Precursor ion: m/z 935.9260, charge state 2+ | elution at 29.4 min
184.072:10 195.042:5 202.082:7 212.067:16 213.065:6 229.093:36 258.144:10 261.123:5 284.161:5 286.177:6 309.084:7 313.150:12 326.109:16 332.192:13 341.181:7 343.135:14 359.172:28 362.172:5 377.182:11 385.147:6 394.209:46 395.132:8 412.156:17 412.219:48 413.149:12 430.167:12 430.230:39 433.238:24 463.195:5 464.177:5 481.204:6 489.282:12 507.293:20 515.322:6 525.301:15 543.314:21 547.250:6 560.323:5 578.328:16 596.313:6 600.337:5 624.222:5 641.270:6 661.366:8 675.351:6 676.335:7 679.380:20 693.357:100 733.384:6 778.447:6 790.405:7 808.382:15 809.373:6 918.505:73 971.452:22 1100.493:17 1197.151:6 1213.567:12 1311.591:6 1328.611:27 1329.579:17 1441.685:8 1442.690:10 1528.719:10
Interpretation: NNNSIDLEYDPYTGQK
Confidence: 99%
PTMs: none
Theoretical neutral mass: 1869.8381 Da
Mass error: -0.3 ppm
Share of listed intensity explained: 47%
Backbone bonds with an ion: 12 of 15
Neutral mass: 1869.837 Da
Fragment assignments: y3 at 332.192; y4 at 433.238; y5 at 596.313; y6 at 693.357; y7 at 808.382; y8 at 971.452; y9 at 1100.493; y10 at 1213.567; y11 at 1328.611; y12 at 1441.685; y13 at 1528.719; b2 at 229.093; b3 at 343.135; b4 at 430.167; y2-NH3 at 258.144; y6-H2O at 675.351; y6-NH3 at 676.335; y11-NH3 at 1311.591; b2-NH3 at 212.067; b3-NH3 at 326.109; b4-H2O at 412.156; b4-NH3 at 413.149; int. NS-H2O at 184.072; int. NS at 202.082; int. PY at 261.123; int. PYT at 362.172; int. PYTGQ at 547.250; y12 13C at 1442.690

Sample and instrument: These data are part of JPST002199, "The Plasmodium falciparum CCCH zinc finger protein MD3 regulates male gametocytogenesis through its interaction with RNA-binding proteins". Experimental condition: organism: Plasmodium falciparum. The sample was digested using trypsin. The peptide ions were fragmented by HCD.